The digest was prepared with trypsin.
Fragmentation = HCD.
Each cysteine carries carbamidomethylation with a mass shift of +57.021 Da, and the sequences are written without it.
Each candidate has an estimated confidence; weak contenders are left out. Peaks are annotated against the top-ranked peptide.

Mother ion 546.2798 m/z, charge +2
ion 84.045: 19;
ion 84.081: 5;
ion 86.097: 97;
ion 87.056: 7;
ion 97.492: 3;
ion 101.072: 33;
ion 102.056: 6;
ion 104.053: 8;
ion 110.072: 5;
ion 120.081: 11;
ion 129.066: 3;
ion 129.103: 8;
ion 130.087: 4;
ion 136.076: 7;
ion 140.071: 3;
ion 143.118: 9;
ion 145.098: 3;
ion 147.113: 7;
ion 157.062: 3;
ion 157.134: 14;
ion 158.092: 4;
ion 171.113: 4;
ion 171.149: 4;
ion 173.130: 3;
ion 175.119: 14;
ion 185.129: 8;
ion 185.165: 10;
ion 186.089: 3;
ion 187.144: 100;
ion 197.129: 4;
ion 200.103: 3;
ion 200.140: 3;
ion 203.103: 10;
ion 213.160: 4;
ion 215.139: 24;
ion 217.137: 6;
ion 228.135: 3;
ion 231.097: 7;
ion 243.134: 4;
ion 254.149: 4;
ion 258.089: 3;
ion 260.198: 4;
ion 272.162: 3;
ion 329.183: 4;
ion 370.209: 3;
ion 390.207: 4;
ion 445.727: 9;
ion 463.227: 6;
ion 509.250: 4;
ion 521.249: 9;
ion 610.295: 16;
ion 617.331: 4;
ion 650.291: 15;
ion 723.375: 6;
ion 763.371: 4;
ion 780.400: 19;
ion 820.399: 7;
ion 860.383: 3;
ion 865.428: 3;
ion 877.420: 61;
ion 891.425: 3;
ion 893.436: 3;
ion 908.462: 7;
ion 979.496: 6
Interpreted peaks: 175.119 is y1, 390.207 is y3, 521.249 is y4, 650.291 is y5, 763.371 is y6, 820.399 is y7, 877.420 is y8, 215.139 is b2, 272.162 is b3, 329.183 is b4, 158.092 is y1-NH3, 860.383 is y8-NH3, 197.129 is b2-H2O, 254.149 is b3-H2O, 187.144 is a2, 143.118 is int. LG-CO, 171.113 is int. LG, 228.135 is int. LGG, 243.134 is int. IE, 84.045 is imm. E-H2O, 86.097 is imm. L/I, 87.056 is imm. N, 102.056 is imm. E, 104.053 is imm. M
Peptide call: TLGGIEMTNR
Confidence in the match: confident, 99%
Modified residues: none | Chemical formula: C44H78N14O16S | Explained intensity: 61% | Backbone bonds with an ion: 7 of 9 | Precursor neutral mass: 1090.545 Da | Residues the ladder does not order: T1-L2, T8-N9